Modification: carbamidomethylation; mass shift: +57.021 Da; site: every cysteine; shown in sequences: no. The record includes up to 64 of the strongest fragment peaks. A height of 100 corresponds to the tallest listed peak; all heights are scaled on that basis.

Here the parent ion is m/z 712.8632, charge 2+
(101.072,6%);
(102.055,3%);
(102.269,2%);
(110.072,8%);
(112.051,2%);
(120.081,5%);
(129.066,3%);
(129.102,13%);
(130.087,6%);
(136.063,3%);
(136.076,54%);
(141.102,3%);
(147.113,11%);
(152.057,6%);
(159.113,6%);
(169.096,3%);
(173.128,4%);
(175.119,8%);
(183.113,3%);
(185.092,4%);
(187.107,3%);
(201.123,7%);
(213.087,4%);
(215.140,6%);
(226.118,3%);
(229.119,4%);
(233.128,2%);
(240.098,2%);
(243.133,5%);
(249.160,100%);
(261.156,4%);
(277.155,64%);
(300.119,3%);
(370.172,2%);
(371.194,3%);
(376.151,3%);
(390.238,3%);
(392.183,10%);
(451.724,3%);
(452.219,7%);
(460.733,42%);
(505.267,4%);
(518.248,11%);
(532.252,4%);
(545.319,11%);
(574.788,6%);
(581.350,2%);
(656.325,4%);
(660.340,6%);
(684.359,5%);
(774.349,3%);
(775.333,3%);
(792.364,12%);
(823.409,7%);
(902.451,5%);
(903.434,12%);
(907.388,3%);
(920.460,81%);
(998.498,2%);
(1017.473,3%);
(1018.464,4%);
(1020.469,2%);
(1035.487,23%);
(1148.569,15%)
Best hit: LYIDPYDRQNK
Estimated probability: 0.99
Molecular formula: C64H97N17O20 | Theoretical neutral mass: 1423.7096 Da | Mass error: +1.6 ppm | Intensity explained: 82% | Bonds covered: 9 of 10 | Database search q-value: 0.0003 | From protein: Peptidase M3A/M3B catalytic domain-containing protein (eelo-2, O62512) | Location: 484-494 | Taxon: Caenorhabditis elegans | Stretches of unproven order: R8-Q9
Fragment annotation: immonium Q (101.07) | y1-H2O (129.10) | y1-NH3 (130.09) | immonium Y (136.08) | y1 (147.11) | int DP-CO (185.09) | int ID-CO (201.12) | int DP (213.09) | int ID (229.12) | a2 (249.16) | y2 (261.16) | b2 (277.16) | int DPY (376.15) | b3 (390.24) | int YID (392.18) | y7-H2O^2+ (451.72) | y7-NH3^2+ (452.22) | y7^2+ (460.73) | b4 (505.27) | y8^2+ (518.25) | int PYDR (532.25) | y4 (545.32) | y9^2+ (574.79) | y10^2+ (656.33) | y5 (660.34) | int PYDRQN (774.35) | y6 (823.41) | y7-H2O (902.45) | y7-NH3 (903.43) | y7 (920.46) | y8-H2O (1017.47) | y8-NH3 (1018.46) | y8 (1035.49) | y9 (1148.57)

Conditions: Organisms in this study: Caenorhabditis elegans and Homo sapiens. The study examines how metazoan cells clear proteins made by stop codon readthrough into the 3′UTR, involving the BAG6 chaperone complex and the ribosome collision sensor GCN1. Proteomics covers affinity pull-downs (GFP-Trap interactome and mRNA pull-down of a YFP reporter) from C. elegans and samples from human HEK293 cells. Protein digestion was performed with trypsin. Recorded with HCD fragmentation (instrument: Q Exactive HF).